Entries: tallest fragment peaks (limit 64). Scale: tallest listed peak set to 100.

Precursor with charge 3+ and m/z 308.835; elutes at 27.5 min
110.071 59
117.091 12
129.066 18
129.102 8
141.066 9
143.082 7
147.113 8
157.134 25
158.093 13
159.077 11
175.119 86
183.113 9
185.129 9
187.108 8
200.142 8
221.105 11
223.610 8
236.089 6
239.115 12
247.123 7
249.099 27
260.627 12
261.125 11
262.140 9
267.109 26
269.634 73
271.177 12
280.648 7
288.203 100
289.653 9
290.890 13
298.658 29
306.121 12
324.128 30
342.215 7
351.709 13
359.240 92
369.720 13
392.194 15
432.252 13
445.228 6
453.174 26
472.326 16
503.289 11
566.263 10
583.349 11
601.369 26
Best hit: ADEHIALR
P(correct): 55%
Alternative assignments: ADHEIALR 40%
Measured neutral mass: 923.483 Da
Fragment ions under the best match:
| m/z | ion |
|---|---|
| 110.071 | H immonium |
| 157.134 | internal IA-CO |
| 158.093 | y1-NH3 |
| 159.077 | a2 |
| 175.119 | y1 |
| 185.129 | internal IA |
| 239.115 | internal EH-CO |
| 249.099 | internal EH-H2O |
| 267.109 | internal EH |
| 271.177 | y2-NH3 |
| 288.203 | y2 |
| 342.215 | y3-NH3 |
| 359.240 | y3 |
| 369.720 | y6^2+ |
| 453.174 | b4 |
| 472.326 | y4 |
| 566.263 | b5 |

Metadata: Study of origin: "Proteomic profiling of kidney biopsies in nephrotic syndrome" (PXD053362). The sample was sourced from Homo sapiens. Sample details: material: laser-microdissected kidney biopsy tissue (FFPE); clinical group: idiopathic nephrotic syndrome. Proteolysis: trypsin. Which instrument and fragmentation? Orbitrap Exploris 480 and HCD.